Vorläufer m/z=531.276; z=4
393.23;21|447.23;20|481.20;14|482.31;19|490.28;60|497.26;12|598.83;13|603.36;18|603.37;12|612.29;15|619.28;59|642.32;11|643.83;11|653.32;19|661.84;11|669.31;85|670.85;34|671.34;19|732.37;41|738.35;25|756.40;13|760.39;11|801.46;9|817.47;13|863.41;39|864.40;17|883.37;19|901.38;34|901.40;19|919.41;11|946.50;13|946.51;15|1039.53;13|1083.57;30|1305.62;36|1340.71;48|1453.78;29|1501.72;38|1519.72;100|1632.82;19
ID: RPGWDGLGSIHEVDLPAFR - 99%
Share of listed intensity explained: 61% | Source protein: Uncharacterized protein (A0A6M4B9T0) | Location: 732-750 | Measured neutral mass: 2121.075 Da | Order not shown by the fragments: R1-W4, G8-S9, V13-D14, A17-R19
Explained peaks: 393.23 is y(3), 481.20 is internal HEVD, 490.28 is y(4), 497.26 is b(4), 598.83 is y(10)++, 603.36 is y(5), 612.29 is b(5), 653.32 is b(12)++, 661.84 is y(12)-H2O++, 669.31 is b(6), 670.85 is y(12)++, 817.47 is y(7), 946.50 is y(8), 1039.53 is b(10), 1083.57 is y(9), 1305.62 is b(12), 1340.71 is y(12), 1453.78 is y(13), 1501.72 is b(14)-H2O, 1519.72 is b(14), 1632.82 is b(15)

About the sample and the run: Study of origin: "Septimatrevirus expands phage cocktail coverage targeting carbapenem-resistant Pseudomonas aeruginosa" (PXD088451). The digest was prepared with trypsin. The mass spectrometer was timsTOF HT.